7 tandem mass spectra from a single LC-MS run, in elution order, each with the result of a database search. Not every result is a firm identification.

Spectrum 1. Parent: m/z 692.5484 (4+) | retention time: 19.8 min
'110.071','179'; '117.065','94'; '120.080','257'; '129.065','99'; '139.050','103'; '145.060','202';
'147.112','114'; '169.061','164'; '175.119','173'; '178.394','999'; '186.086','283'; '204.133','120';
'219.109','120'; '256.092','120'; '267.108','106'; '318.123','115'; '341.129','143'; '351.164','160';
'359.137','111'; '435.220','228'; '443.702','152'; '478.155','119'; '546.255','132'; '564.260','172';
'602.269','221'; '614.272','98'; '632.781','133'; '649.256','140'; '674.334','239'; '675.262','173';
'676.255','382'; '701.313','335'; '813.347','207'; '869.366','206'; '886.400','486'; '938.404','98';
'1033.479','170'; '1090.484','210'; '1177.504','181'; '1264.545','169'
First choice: GSGQSSGFGQHGSGSGQSSGFGQHESGSGK
Match probability: 90%
Runners-up: n/a
Mods: none
Chemical formula: C110H163N39O46
Monoisotopic mass: 2766.1614 Da
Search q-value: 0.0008
Protein match: Filaggrin-2 (FLG2, Q5D862)
Protein positions: 954-983
Specificity: one end was not made by the enzyme
Labelled peaks:
'110.071','179' [imm. H]; '117.065','94' [a2]; '120.080','257' [imm. F]; '129.065','99' [unknown]; '139.050','103' [unknown]; '145.060','202' [b2];
'147.112','114' [y1]; '169.061','164' [unknown]; '175.119','173' [unknown]; '178.394','999' [unknown]; '186.086','283' [int. GQ]; '204.133','120' [y2];
'219.109','120' [unknown]; '256.092','120' [unknown]; '267.108','106' [int. HE]; '318.123','115' [unknown]; '341.129','143' [unknown]; '351.164','160' [y7++];
'359.137','111' [unknown]; '435.220','228' [y5]; '443.702','152' [y9++]; '478.155','119' [unknown]; '546.255','132' [y6-H2O]; '564.260','172' [y6];
'602.269','221' [unknown]; '614.272','98' [unknown]; '632.781','133' [y13++]; '649.256','140' [unknown]; '674.334','239' [unknown]; '675.262','173' [unknown];
'676.255','382' [unknown]; '701.313','335' [y7]; '813.347','207' [y26+++]; '869.366','206' [y19++]; '886.400','486' [y9]; '938.404','98' [unknown];
'1033.479','170' [y10]; '1090.484','210' [y11]; '1177.504','181' [y12]; '1264.545','169' [y13]

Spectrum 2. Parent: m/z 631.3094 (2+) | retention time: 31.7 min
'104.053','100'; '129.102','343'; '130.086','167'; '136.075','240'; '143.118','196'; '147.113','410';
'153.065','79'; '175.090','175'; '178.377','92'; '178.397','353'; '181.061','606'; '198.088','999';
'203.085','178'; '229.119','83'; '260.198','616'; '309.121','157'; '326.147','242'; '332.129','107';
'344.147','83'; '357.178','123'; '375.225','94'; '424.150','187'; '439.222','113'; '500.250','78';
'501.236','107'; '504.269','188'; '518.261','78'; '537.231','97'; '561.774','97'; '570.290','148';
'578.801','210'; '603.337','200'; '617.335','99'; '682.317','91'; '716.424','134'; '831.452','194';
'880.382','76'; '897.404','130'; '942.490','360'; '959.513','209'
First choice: MAEAELVQE(cam)GK
Match probability: 75%
Runners-up: n/a
Labelled peaks:
'104.053','100' [imm. M]; '129.102','343' [y1-H2O]; '130.086','167' [y1-NH3]; '136.075','240' [unknown]; '143.118','196' [unknown]; '147.113','410' [y1];
'153.065','79' [unknown]; '175.090','175' [a2]; '178.377','92' [unknown]; '178.397','353' [unknown]; '181.061','606' [unknown]; '198.088','999' [unknown];
'203.085','178' [b2]; '229.119','83' [unknown]; '260.198','616' [unknown]; '309.121','157' [unknown]; '326.147','242' [unknown]; '332.129','107' [b3];
'344.147','83' [unknown]; '357.178','123' [unknown]; '375.225','94' [unknown]; '424.150','187' [unknown]; '439.222','113' [unknown]; '500.250','78' [y4-H2O];
'501.236','107' [y4-NH3]; '504.269','188' [unknown]; '518.261','78' [y4]; '537.231','97' [unknown]; '561.774','97' [unknown]; '570.290','148' [unknown];
'578.801','210' [unknown]; '603.337','200' [unknown]; '617.335','99' [y5]; '682.317','91' [unknown]; '716.424','134' [unknown]; '831.452','194' [unknown];
'880.382','76' [unknown]; '897.404','130' [unknown]; '942.490','360' [unknown]; '959.513','209' [unknown]

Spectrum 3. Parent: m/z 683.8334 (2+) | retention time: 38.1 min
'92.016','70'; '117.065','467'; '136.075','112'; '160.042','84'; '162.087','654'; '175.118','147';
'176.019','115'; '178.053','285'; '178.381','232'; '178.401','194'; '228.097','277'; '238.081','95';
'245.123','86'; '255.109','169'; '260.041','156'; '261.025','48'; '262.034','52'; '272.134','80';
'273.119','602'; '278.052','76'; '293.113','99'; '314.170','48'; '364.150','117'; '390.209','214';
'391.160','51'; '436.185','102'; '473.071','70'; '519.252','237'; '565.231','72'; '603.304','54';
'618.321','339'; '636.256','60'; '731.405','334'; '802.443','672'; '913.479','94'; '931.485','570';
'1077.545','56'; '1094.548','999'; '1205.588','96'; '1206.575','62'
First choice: (cam)-SQYEALVETNR
Match probability: 75%
Runners-up: n/a
Labelled peaks:
'92.016','70' [unknown]; '117.065','467' [a1]; '136.075','112' [imm. Y]; '160.042','84' [unknown]; '162.087','654' [unknown]; '175.118','147' [y1];
'176.019','115' [unknown]; '178.053','285' [unknown]; '178.381','232' [unknown]; '178.401','194' [unknown]; '228.097','277' [unknown]; '238.081','95' [unknown];
'245.123','86' [a2]; '255.109','169' [b2-H2O]; '260.041','156' [unknown]; '261.025','48' [unknown]; '262.034','52' [unknown]; '272.134','80' [y2-NH3];
'273.119','602' [b2]; '278.052','76' [unknown]; '293.113','99' [int. YE]; '314.170','48' [int. EAL]; '364.150','117' [int. YEA]; '390.209','214' [y3];
'391.160','51' [unknown]; '436.185','102' [b3]; '473.071','70' [unknown]; '519.252','237' [y4]; '565.231','72' [b4]; '603.304','54' [unknown];
'618.321','339' [y5]; '636.256','60' [b5]; '731.405','334' [y6]; '802.443','672' [y7]; '913.479','94' [y8-H2O]; '931.485','570' [y8];
'1077.545','56' [unknown]; '1094.548','999' [y9]; '1205.588','96' [y10-NH3]; '1206.575','62' [unknown]

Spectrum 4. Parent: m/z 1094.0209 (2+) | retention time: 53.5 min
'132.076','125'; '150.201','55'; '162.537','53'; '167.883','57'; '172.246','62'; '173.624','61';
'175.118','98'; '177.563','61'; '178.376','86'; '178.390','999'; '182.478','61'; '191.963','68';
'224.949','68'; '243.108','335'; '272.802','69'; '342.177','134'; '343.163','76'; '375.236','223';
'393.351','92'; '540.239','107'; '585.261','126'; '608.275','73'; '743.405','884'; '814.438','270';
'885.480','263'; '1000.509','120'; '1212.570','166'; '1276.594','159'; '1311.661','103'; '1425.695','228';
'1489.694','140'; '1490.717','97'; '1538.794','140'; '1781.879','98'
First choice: (cam)-GQVGGEINVEM(ox)DAAPGVDLSR
Match probability: 70%
Runners-up: n/a
Labelled peaks:
'132.076','125' [unknown]; '150.201','55' [unknown]; '162.537','53' [unknown]; '167.883','57' [unknown]; '172.246','62' [unknown]; '173.624','61' [unknown];
'175.118','98' [y1]; '177.563','61' [unknown]; '178.376','86' [unknown]; '178.390','999' [unknown]; '182.478','61' [unknown]; '191.963','68' [unknown];
'224.949','68' [unknown]; '243.108','335' [b2]; '272.802','69' [unknown]; '342.177','134' [b3]; '343.163','76' [int. NVE]; '375.236','223' [y3];
'393.351','92' [unknown]; '540.239','107' [unknown]; '585.261','126' [b6]; '608.275','73' [unknown]; '743.405','884' [y7]; '814.438','270' [y8];
'885.480','263' [y9]; '1000.509','120' [y10]; '1212.570','166' [unknown]; '1276.594','159' [y12]; '1311.661','103' [y13-CH4SO]; '1425.695','228' [y14-CH4SO];
'1489.694','140' [y14]; '1490.717','97' [unknown]; '1538.794','140' [unknown]; '1781.879','98' [y18-CH4SO]

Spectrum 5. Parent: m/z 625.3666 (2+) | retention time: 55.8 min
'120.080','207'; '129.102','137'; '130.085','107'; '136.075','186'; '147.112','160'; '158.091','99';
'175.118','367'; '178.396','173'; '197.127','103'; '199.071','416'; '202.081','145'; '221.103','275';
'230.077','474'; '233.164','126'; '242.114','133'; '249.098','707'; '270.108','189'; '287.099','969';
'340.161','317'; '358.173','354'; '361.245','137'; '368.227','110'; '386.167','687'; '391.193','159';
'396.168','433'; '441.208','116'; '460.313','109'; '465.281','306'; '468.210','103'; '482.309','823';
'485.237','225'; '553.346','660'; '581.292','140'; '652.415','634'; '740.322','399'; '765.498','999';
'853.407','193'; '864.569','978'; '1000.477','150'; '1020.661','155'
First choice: (cam)-GDGVVLVAPPLR
Match probability: 65%
Runners-up: GD(cam)GVVLVAPPLR [5%]
The site of the modification is ambiguous.
Labelled peaks (best match):
'120.080','207' [unknown]; '129.102','137' [unknown]; '130.085','107' [unknown]; '136.075','186' [unknown]; '147.112','160' [unknown]; '158.091','99' [y1-NH3];
'175.118','367' [y1]; '178.396','173' [unknown]; '197.127','103' [unknown]; '199.071','416' [unknown]; '202.081','145' [a2]; '221.103','275' [unknown];
'230.077','474' [b2]; '233.164','126' [unknown]; '242.114','133' [unknown]; '249.098','707' [unknown]; '270.108','189' [unknown]; '287.099','969' [b3];
'340.161','317' [unknown]; '358.173','354' [a4]; '361.245','137' [unknown]; '368.227','110' [y3-NH3]; '386.167','687' [b4]; '391.193','159' [unknown];
'396.168','433' [unknown]; '441.208','116' [unknown]; '460.313','109' [unknown]; '465.281','306' [y4-NH3]; '468.210','103' [unknown]; '482.309','823' [y4];
'485.237','225' [b5]; '553.346','660' [y5]; '581.292','140' [unknown]; '652.415','634' [y6]; '740.322','399' [unknown]; '765.498','999' [y7];
'853.407','193' [unknown]; '864.569','978' [y8]; '1000.477','150' [unknown]; '1020.661','155' [y10]

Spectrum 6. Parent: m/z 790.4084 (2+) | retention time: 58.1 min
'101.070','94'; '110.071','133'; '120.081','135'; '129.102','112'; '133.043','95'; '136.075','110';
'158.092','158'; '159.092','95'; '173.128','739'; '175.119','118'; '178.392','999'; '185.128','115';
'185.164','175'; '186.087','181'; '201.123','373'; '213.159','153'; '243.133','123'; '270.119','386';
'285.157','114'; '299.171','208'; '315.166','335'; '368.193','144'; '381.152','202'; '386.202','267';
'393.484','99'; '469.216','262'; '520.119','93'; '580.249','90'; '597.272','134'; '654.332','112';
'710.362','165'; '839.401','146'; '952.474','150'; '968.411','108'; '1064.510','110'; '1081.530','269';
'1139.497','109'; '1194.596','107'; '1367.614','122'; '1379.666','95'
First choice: TVNALEIELQAQHN
Match probability: 99%
Runners-up: n/a
Mods: none
Chemical formula: C67H110N20O24
Monoisotopic mass: 1578.8002 Da
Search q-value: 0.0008
Specificity: one end was not made by the enzyme
Labelled peaks:
'101.070','94' [imm. Q]; '110.071','133' [imm. H]; '120.081','135' [unknown]; '129.102','112' [unknown]; '133.043','95' [unknown]; '136.075','110' [unknown];
'158.092','158' [int. NA-CO]; '159.092','95' [unknown]; '173.128','739' [a2]; '175.119','118' [unknown]; '178.392','999' [unknown]; '185.128','115' [int. AL];
'185.164','175' [unknown]; '186.087','181' [int. NA]; '201.123','373' [b2]; '213.159','153' [unknown]; '243.133','123' [int. LE]; '270.119','386' [y2];
'285.157','114' [int. VNA]; '299.171','208' [int. NAL]; '315.166','335' [b3]; '368.193','144' [b4-H2O]; '381.152','202' [y3-NH3]; '386.202','267' [b4];
'393.484','99' [unknown]; '469.216','262' [y4]; '520.119','93' [unknown]; '580.249','90' [y5-NH3]; '597.272','134' [y5]; '654.332','112' [unknown];
'710.362','165' [y6]; '839.401','146' [y7]; '952.474','150' [y8]; '968.411','108' [unknown]; '1064.510','110' [y9-NH3]; '1081.530','269' [y9];
'1139.497','109' [unknown]; '1194.596','107' [y10]; '1367.614','122' [unknown]; '1379.666','95' [y12]

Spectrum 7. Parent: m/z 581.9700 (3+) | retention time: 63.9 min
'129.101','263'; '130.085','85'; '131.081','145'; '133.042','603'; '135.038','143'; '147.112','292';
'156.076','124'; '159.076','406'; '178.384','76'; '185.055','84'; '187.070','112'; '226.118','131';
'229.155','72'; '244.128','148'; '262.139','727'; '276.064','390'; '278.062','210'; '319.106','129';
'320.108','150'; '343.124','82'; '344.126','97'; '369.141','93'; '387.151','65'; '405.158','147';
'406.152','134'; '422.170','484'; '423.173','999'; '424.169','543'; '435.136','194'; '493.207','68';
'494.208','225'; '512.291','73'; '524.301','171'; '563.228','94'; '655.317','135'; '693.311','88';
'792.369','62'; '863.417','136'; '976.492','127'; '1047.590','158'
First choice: GSHPWQVALLSGNQLH
Match probability: 80%
Runners-up: n/a
Labelled peaks:
'129.101','263' [unknown]; '130.085','85' [unknown]; '131.081','145' [unknown]; '133.042','603' [unknown]; '135.038','143' [unknown]; '147.112','292' [unknown];
'156.076','124' [y1]; '159.076','406' [unknown]; '178.384','76' [unknown]; '185.055','84' [unknown]; '187.070','112' [unknown]; '226.118','131' [unknown];
'229.155','72' [unknown]; '244.128','148' [unknown]; '262.139','727' [unknown]; '276.064','390' [unknown]; '278.062','210' [unknown]; '319.106','129' [unknown];
'320.108','150' [unknown]; '343.124','82' [unknown]; '344.126','97' [unknown]; '369.141','93' [unknown]; '387.151','65' [unknown]; '405.158','147' [unknown];
'406.152','134' [unknown]; '422.170','484' [unknown]; '423.173','999' [unknown]; '424.169','543' [unknown]; '435.136','194' [unknown]; '493.207','68' [unknown];
'494.208','225' [unknown]; '512.291','73' [unknown]; '524.301','171' [unknown]; '563.228','94' [unknown]; '655.317','135' [y6]; '693.311','88' [b6];
'792.369','62' [b7]; '863.417','136' [b8]; '976.492','127' [b9]; '1047.590','158' [unknown]

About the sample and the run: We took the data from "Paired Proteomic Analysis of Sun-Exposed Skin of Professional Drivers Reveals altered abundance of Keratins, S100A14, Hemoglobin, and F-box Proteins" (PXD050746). The sample was prepared from Homo sapiens. Sample details: material: facial skin (microdermabrasion sample). Cleavage enzyme: trypsin. Instrument = Orbitrap Fusion Lumos; fragmentation = HCD.